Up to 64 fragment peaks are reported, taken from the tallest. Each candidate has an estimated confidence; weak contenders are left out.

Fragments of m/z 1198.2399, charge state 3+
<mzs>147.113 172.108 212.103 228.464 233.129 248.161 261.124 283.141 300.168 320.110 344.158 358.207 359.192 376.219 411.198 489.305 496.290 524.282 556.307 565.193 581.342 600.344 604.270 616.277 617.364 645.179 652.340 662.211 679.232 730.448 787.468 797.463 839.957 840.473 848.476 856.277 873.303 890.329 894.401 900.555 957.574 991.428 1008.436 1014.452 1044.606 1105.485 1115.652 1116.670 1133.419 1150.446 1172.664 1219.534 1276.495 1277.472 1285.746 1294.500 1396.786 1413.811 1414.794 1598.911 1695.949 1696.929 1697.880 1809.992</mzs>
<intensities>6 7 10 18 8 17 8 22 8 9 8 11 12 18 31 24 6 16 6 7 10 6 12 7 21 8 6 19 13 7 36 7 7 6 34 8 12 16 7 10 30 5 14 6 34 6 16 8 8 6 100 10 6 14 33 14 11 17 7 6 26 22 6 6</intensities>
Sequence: MGMMNNPNPYGSPYTQNPGQQIGASGLGLQIQTK
How sure: 99%
PTMs: none; Calculated mass: 3591.6909 Da; Matched intensity: 80%; Protein match: Histone acetyltransferase p300 (EP300, Q09472); Protein positions: 244-277; Protein's organism: Homo sapiens; Neutral mass: 3591.698 Da; Order not shown by the fragments: M1-M3, M4-N5, P7-N8, P9-Y10, G11-S12, P13-Q16, P18-Q20
Assignments:
147.113,y1
248.161,y2
376.219,y3
489.305,y4
617.364,y5
730.448,y6
787.468,y7
900.555,y8
957.574,y9
1044.606,y10
1115.652,y11
1172.664,y12
1285.746,y13
1413.811,y14
1695.949,y17
848.476,y17++
1809.992,y18
320.110,b3
565.193,b5
679.232,b6
890.329,b8
1150.446,b10
1294.500,b12
358.207,y3-H2O
359.192,y3-NH3
600.344,y5-NH3
1396.786,y14-NH3
839.957,y17-NH3++
662.211,b6-NH3
873.303,b8-NH3
1133.419,b10-NH3
1276.495,b12-H2O
1277.472,b12-NH3
212.103,NP internal
233.129,PY-CO internal
261.124,PY internal
283.141,PGQ internal
344.158,TQN internal
411.198,PGQQ internal
524.282,PGQQI internal
604.270,PYTQN internal
616.277,PNPYGS internal

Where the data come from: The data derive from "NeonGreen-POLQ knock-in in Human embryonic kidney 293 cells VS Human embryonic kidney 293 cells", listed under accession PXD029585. Organism of origin: Homo sapiens. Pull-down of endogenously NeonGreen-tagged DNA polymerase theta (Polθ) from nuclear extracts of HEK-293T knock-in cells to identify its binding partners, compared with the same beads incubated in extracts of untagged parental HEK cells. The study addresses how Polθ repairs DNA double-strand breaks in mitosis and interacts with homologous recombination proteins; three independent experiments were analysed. The sample: strain: HEK-293T; material: nuclear extract; extract: mNeonGreen-Trap immunoprecipitation. Digestion of the proteins employed trypsin. The mass spectrometer used was Orbitrap Exploris 480, with HCD as the fragmentation method.